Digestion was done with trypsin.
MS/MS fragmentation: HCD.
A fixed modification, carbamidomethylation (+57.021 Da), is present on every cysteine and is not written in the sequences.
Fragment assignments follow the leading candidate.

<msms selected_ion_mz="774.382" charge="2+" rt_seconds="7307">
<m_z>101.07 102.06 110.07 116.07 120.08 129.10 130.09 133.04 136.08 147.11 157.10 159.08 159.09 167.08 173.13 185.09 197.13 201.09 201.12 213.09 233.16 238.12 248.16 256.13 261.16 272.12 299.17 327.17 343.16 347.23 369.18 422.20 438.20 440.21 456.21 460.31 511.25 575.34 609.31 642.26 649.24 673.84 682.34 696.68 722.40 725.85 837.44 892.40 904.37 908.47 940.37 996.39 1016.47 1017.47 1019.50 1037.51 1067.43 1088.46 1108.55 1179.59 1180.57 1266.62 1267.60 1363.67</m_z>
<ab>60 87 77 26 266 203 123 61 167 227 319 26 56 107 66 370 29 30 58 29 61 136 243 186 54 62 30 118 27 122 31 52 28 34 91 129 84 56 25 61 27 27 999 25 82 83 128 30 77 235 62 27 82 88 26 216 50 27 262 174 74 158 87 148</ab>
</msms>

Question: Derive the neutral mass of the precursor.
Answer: 1546.749 Da. Working: subtract the proton mass 1.00728 from the m/z, then multiply by 2.

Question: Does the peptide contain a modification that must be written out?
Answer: No, none.

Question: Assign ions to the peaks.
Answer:
102.06: E immonium
120.08: F immonium
129.10: y1-H2O
130.09: y1-NH3
147.11: y1
157.10: a2
159.08: internal-SA
167.08: b2-H2O
173.13: internal-VT-CO
185.09: b2
201.09: internal-AE
201.12: internal-VT
238.12: internal-PSA-H2O
248.16: y2
256.13: internal-PSA
272.12: internal-SPS
327.17: internal-PSAA
343.16: internal-SPSA
347.23: y3
369.18: b4
422.20: b5-H2O
440.21: b5
456.21: internal-PSAAE
460.31: y4
511.25: b6
575.34: y5
682.34: y13++
722.40: y6
837.44: y7
908.47: y8
1019.50: y9-H2O
1037.51: y9
1088.46: b11
1108.55: y10
1179.59: y11
1266.62: y12
1363.67: y13

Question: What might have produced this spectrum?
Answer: PSPSAAEADFDIVTK
How sure: 99%
Alternatives: none in contention

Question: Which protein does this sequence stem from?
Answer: Tax1-binding protein 1 (TAX1BP1, Q86VP1), residues 507 to 521.

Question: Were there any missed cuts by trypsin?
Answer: No site was missed.